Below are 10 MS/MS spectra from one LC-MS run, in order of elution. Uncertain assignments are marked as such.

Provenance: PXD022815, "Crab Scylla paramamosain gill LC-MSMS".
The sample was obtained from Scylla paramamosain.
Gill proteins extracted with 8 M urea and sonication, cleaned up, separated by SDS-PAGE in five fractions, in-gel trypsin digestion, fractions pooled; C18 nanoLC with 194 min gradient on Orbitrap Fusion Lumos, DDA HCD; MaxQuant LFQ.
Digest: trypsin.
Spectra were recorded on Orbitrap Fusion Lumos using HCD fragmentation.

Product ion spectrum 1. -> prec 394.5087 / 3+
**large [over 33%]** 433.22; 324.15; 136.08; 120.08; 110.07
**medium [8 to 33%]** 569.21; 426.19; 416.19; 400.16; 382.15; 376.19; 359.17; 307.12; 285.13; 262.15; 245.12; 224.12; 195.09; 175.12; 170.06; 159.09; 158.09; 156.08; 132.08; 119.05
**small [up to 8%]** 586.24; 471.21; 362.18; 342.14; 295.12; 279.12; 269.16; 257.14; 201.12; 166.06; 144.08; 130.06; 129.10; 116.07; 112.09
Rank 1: WHFDYGNSR (almost certain, 99%)
Formula: C54H68N16O15
Error: -0.6 ppm
Identified fragments:
136.08 → immonium Y
110.07 → immonium H
433.22 → y(4)
324.15 → b(2)
120.08 → immonium F
175.12 → y(1)
262.15 → y(2)
376.19 → y(3)
416.19 → y(4)-17
159.09 → immonium W
359.17 → y(3)-17
400.16 → internal HFD
158.09 → y(1)-17
285.13 → internal HF
245.12 → y(2)-17
586.24 → b(4)
471.21 → b(3)
257.14 → internal HF-28
112.09 → immonium R-17

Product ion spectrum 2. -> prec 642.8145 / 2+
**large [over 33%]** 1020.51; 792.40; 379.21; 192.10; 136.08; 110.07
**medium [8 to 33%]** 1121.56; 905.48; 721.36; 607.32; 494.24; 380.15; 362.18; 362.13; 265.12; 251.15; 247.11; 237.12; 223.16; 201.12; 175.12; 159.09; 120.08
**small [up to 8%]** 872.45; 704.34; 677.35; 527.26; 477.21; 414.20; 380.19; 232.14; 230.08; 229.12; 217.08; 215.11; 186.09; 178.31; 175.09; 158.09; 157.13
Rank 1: YTDIANIDFGR (almost certain, 99%)
Formula: C57H85N15O19
Error: -0.1 ppm
Organism: Scylla paramamosain
Identified fragments:
136.08 → immonium Y
379.21 → y(3)
792.40 → y(7)
1020.51 → y(9)
905.48 → y(8)
721.36 → y(6)
175.12 → y(1)
237.12 → a(2)
362.13 → b(3)-18
120.08 → immonium F
362.18 → y(3)-17
380.15 → b(3)
201.12 → internal DI-28
494.24 → y(4)
247.11 → b(2)-18
1121.56 → y(10)
607.32 → y(5)
265.12 → b(2)
704.34 → y(6)-17
229.12 → internal DI
414.20 → internal DIAN
158.09 → y(1)-17
217.08 → internal TD
186.09 → internal AN
215.11 → y(2)-17
232.14 → y(2)
477.21 → y(4)-17

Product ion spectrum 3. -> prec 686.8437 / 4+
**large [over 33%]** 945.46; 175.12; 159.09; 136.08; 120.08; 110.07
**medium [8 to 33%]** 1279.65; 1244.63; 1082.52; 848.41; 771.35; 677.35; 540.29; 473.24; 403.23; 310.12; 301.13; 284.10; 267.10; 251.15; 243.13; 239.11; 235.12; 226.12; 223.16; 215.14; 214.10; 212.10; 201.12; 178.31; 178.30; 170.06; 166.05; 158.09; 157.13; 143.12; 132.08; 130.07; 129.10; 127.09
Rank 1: WNAIELDKFWVM(+15.99)LHPGHNHLDR (highly likely, 90%)
Formula: C126H182N36O32S
Error: +0.6 ppm
Organism: Scylla paramamosain
Identified fragments:
110.07 → immonium H
159.09 → immonium W
945.46 → y(8)
175.12 → y(1)
120.08 → immonium F
284.10 → b(2)-17
251.15 → internal LH
473.24 → y(8)^2
235.12 → internal HP
215.14 → internal IE-28
301.13 → b(2)
1082.52 → y(9)
223.16 → internal LH-28
243.13 → internal IE
540.29 → y(4)
848.41 → y(7)
158.09 → y(1)-17
403.23 → y(3)
1279.65 → y(21)^2

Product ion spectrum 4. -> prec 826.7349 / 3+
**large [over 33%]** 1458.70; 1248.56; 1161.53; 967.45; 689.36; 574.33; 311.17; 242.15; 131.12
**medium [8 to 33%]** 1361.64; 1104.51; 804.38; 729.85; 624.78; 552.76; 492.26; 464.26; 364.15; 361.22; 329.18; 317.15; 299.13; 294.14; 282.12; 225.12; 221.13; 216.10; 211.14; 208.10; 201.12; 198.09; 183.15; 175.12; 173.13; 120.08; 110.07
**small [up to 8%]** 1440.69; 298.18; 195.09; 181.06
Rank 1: LQSLSQTFDPLSGHYDDGGVSVR (almost certain, 99%)
Formula: C107H164N30O38
Error: +0.2 ppm
Organism: Scylla paramamosain
Identified fragments:
574.33 → y(6)
1458.70 → y(14)
967.45 → y(9)
689.36 → y(7)
1248.56 → y(12)
242.15 → b(2)
311.17 → b(3)-18
1161.53 → y(11)
804.38 → y(8)
216.10 → internal QS
329.18 → b(3)
173.13 → internal SL-28
225.12 → b(2)-17
729.85 → y(14)^2
175.12 → y(1)
110.07 → immonium H
1104.51 → y(10)
183.15 → internal PL-28
201.12 → internal SL
198.09 → internal QS-18
299.13 → internal SQT-18
624.78 → y(12)^2
1361.64 → y(13)
120.08 → immonium F
282.12 → internal SGH
552.76 → y(10)^2
364.15 → internal TFD
492.26 → internal PLSGH
361.22 → y(3)
317.15 → internal SQT
211.14 → internal PL
298.18 → internal PLS
195.09 → internal GH
1440.69 → y(14)-18

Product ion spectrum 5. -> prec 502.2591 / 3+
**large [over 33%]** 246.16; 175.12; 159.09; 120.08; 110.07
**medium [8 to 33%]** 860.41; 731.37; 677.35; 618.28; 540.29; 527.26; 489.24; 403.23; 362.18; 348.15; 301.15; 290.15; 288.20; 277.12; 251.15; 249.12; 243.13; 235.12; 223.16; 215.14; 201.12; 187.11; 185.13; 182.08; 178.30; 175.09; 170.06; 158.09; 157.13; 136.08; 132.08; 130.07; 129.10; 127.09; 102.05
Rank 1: ALFEAIELEQDAR (almost certain, 99%)
Formula: C66H105N17O23
Error: -1.0 ppm
Organism: Scylla paramamosain
Identified fragments:
120.08 → immonium F
175.12 → y(1)
246.16 → y(2)
157.13 → a(2)
618.28 → y(5)
489.24 → y(4)
348.15 → internal FEA
731.37 → y(6)
102.05 → immonium E
185.13 → b(2)
860.41 → y(7)
158.09 → y(1)-17

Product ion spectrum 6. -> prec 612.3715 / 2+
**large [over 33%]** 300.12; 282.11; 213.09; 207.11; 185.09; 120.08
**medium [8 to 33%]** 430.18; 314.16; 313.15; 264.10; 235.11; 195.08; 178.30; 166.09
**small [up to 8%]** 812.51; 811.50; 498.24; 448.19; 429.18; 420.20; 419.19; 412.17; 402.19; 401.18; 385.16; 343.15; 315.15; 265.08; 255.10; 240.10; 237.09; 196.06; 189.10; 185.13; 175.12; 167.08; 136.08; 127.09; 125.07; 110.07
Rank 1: LAVEPLLLAER (highly likely, 90%)
Formula: C56H98N14O16
Error: -0.1 ppm
Organism: Scylla paramamosain
Identified fragments:
811.50 → y(7)
185.13 → b(2)
175.12 → y(1)

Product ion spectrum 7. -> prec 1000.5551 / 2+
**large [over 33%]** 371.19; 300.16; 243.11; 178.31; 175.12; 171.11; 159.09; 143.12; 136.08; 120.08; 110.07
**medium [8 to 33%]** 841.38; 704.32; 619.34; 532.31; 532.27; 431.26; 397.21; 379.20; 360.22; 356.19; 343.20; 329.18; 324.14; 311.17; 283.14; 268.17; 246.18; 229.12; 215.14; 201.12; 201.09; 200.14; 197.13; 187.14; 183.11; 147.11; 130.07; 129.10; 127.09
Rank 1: AVEALTLNQLQSLSTANVK (almost certain, 99%)
Formula: C86H150N24O30
Error: +0.3 ppm
Identified fragments:
171.11 → b(2)
143.12 → a(2)
300.16 → b(3)
371.19 → b(4)
619.34 → y(6)
129.10 → y(1)-18
343.20 → y(3)-17
431.26 → y(4)
356.19 → internal LNQ
360.22 → y(3)
532.31 → y(5)
329.18 → internal TLN
147.11 → y(1)
311.17 → internal TLN-18
246.18 → y(2)

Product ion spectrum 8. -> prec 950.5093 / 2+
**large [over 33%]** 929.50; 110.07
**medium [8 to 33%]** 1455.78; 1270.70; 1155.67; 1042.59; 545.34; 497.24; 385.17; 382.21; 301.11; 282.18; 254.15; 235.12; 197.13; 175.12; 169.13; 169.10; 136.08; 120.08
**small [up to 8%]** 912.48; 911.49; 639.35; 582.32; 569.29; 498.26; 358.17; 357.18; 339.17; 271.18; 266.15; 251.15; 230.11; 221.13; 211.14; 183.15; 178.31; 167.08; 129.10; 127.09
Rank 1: FTPVGQDLIPTGELASVR (highly likely, 90%)
Formula: C85H138N22O27
Error: -3.2 ppm
Organism: Scylla paramamosain
Identified fragments:
929.50 → y(9)
169.13 → internal PV-28
1155.67 → y(11)
1455.78 → y(14)
1042.59 → y(10)
175.12 → y(1)
120.08 → immonium F
497.24 → internal PVGQD
197.13 → internal PV
1270.70 → y(12)
301.11 → internal GQD
385.17 → internal PTGE
545.34 → y(5)
254.15 → internal PVG
382.21 → internal PVGQ
211.14 → internal IP
912.48 → y(9)-17
911.49 → y(9)-18
569.29 → internal PTGELA
498.26 → internal PTGEL
357.18 → internal QDL
221.13 → a(2)
183.15 → internal IP-28

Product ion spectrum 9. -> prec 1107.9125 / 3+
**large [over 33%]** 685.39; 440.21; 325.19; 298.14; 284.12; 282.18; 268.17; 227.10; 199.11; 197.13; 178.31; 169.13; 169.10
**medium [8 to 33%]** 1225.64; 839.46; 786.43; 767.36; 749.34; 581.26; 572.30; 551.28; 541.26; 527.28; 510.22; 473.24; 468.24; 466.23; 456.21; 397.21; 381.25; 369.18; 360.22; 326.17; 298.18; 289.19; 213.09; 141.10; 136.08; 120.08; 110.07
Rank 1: VSGTNLPVAPDAPEAPALVAPEPVQDTPEVAAAK (about even, 60%)
Identified fragments:
169.10 → b(2)-18
685.39 → y(7)
360.22 → y(4)
572.30 → b(6)
786.43 → y(8)
839.46 → b(9)
1225.64 → y(12)
289.19 → y(3)

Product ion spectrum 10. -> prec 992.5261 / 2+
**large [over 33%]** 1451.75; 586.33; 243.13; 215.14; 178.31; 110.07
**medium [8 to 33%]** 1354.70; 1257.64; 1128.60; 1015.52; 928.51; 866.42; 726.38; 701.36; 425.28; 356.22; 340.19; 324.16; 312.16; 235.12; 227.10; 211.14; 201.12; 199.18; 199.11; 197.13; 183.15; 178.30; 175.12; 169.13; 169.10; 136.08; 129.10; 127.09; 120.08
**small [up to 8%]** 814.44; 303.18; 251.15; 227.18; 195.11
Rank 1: LELLPPEISNLDLM(+15.99)SQR (highly likely, 90%)
Formula: C86H146N22O29S
Error: +1.5 ppm
Organism: Scylla paramamosain
Identified fragments:
243.13 → b(2)
1451.75 → y(13)-64
586.33 → y(5)-64
215.14 → a(2)
1015.52 → y(9)-64
1354.70 → y(12)-64
175.12 → y(1)
1128.60 → y(10)-64
356.22 → b(3)
1257.64 → y(11)-64
324.16 → internal PPE
340.19 → internal PEI
701.36 → y(6)-64
303.18 → y(2)
814.44 → y(7)-64